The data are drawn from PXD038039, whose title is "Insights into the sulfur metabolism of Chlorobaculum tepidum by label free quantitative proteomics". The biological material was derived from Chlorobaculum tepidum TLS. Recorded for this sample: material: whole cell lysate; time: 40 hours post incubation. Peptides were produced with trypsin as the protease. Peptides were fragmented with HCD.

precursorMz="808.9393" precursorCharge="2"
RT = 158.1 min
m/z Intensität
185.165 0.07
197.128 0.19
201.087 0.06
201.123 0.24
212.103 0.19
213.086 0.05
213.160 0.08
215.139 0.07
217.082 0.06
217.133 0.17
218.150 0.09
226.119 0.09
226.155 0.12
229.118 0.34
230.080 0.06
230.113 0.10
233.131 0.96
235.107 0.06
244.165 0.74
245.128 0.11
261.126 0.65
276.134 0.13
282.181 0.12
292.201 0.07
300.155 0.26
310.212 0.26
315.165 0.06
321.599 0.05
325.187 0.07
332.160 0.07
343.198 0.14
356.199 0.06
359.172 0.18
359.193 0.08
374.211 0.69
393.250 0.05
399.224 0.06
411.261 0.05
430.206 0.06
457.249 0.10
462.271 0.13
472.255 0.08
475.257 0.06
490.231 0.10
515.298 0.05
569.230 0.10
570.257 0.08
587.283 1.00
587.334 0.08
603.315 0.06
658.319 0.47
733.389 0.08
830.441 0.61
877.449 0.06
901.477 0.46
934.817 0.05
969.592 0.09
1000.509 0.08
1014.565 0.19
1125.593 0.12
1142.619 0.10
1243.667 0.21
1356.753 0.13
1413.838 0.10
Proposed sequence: M(+15.99)LLTQIAPNFLDPK
Posterior probability: 0.99
Modifications: oxidation on M1
Theoretical neutral mass: 1615.8644 Da
Error: -0.2 ppm
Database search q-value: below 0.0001
Protein: Major intrinsic protein (CT1472, Q8KCF0)
Residues: 17-30
Marked peaks: 244.165 -> y2, 359.193 -> y3, 733.389 -> y6, 830.441 -> y7, 901.477 -> y8, 1014.565 -> y9, 1142.619 -> y10, 1243.667 -> y11, 1356.753 -> y12, 261.126 -> b2, 374.211 -> b3, 475.257 -> b4, 603.315 -> b5, 226.155 -> y2-H2O, 1125.593 -> y10-NH3, 197.128 -> b2-CH4SO, 310.212 -> b3-CH4SO, 356.199 -> b3-H2O, 411.261 -> b4-CH4SO, 457.249 -> b4-H2O, 233.131 -> a2, 201.123 -> LD-CO internal, 212.103 -> PN internal, 213.086 -> DP internal, 215.139 -> LT internal, 229.118 -> LD internal, 230.113 -> TQ internal, 282.181 -> IAP internal, 325.187 -> LTQ-H2O internal, 343.198 -> LTQ internal, 359.172 -> PNF internal, 430.206 -> APNF internal, 472.255 -> PNFL internal, 490.231 -> NFLD internal, 587.283 -> PNFLD internal